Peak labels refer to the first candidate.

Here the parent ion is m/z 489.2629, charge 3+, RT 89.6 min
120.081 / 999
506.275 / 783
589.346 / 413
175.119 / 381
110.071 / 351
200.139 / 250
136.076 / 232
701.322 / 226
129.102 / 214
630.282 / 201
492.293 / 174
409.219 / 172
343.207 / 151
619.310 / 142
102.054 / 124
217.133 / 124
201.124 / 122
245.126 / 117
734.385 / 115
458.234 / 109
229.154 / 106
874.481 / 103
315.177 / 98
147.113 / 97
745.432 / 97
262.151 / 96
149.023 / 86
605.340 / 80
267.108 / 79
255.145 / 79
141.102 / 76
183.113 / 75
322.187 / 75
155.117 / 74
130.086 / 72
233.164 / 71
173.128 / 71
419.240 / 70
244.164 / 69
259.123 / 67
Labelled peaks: 175.119 [y_1] | 262.151 [y_2] | 409.219 [y_3] | 506.275 [y_4] | 605.340 [y_5] | 734.385 [y_6] | 619.310 [b_5] | 245.126 [y_2-17] | 102.054 [imm. E] | 120.081 [imm. F]
Shortlist: {"KTM[+15.9949]ELIEVPFSR": "99%"}
PTMs: oxidation on M3
Elemental formula: C65H108N16O20S
Theoretical neutral mass: 1464.7647 Da
Matched intensity: 43%
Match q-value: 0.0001
Protein: Putative gelsolin (G4VIJ1)
Position in protein: 177-188
Protein's organism: Schistosoma mansoni

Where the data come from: Sample organism: Schistosoma mansoni. Recorded for this sample: material: male head; time: adult, 45 days after mouse infection; sex: male. Protease used: trypsin.